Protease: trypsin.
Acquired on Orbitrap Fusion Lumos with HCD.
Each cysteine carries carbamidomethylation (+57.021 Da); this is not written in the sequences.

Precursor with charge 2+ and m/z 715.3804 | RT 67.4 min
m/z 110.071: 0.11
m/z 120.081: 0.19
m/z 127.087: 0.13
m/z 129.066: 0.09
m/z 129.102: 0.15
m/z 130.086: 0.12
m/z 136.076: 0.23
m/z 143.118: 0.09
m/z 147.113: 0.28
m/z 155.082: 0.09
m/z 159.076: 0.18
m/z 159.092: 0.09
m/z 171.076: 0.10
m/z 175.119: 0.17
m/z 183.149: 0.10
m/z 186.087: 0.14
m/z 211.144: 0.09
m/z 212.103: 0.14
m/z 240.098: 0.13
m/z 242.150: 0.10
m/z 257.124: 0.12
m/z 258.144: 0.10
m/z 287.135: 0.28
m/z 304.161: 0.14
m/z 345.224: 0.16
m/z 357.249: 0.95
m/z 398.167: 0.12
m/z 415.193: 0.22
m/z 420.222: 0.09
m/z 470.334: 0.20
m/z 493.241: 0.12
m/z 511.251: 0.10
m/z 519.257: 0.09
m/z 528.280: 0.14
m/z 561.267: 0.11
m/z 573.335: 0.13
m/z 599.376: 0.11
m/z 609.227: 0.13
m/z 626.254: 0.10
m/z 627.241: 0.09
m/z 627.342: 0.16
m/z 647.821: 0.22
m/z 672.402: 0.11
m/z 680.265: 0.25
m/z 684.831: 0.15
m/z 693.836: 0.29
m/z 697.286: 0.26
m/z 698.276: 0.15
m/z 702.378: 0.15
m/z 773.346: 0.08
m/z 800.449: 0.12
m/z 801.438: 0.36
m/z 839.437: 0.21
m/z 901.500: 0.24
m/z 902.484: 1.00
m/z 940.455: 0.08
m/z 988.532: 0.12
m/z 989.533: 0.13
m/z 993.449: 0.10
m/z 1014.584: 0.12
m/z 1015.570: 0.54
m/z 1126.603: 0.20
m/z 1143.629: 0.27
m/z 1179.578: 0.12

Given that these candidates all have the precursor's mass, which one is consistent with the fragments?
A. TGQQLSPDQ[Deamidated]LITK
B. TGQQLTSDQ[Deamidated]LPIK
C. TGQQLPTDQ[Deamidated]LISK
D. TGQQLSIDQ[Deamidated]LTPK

Option: B; peptide: TGQQLTSDQ[Deamidated]LPIK. Per candidate, the matched b and y ions number 8 for A, 12 for B, 8 for C and 9 for D.

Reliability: very strong, 99%
Annotated peaks: 129.102 (y1-H2O+), 130.086 (y1-NH3+), 147.113 (y1+), 159.076 (b2+), 183.149 (int LP-CO), 186.087 (int GQ), 211.144 (int LP), 242.150 (int QL), 257.124 (int QQ), 287.135 (b3+), 357.249 (y3+), 398.167 (b4-NH3+), 415.193 (b4+), 470.334 (y4+), 511.251 (b5-NH3+), 528.280 (b5+), 599.376 (y5+), 627.342 (y11-H2O++), 801.438 (y7+), 902.484 (y8+), 1015.570 (y9+), 1126.603 (y10-NH3+), 1143.629 (y10+)